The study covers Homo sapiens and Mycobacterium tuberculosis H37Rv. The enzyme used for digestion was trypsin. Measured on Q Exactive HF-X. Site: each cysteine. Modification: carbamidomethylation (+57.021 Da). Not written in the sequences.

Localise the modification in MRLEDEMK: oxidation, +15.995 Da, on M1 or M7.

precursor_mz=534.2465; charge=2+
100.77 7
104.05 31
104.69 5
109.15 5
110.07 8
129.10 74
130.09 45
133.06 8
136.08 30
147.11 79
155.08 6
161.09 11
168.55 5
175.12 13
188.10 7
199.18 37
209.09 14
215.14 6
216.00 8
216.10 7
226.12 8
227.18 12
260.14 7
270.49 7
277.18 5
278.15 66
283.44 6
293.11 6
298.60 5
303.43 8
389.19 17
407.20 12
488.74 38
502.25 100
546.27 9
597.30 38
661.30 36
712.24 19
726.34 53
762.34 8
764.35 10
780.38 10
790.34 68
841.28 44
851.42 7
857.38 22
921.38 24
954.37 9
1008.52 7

Result: site M1, M(ox)RLEDEMK. Take y2 at 278.15, b5 at 661.30 and b6 at 790.34: this evidence fits M1 and not M7.

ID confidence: 0.99
Explained peaks:
m/z 104.05: M immonium
m/z 129.10: y1-H2O
m/z 130.09: y1-NH3
m/z 147.11: y1
m/z 260.14: y2-H2O
m/z 278.15: y2
m/z 389.19: y3-H2O
m/z 407.20: y3
m/z 502.25: parent-CH4SO(2+)
m/z 546.27: b4
m/z 597.30: b5-CH4SO
m/z 661.30: b5
m/z 726.34: b6-CH4SO
m/z 762.34: a6
m/z 764.35: y6
m/z 790.34: b6
m/z 857.38: b7-CH4SO
m/z 921.38: b7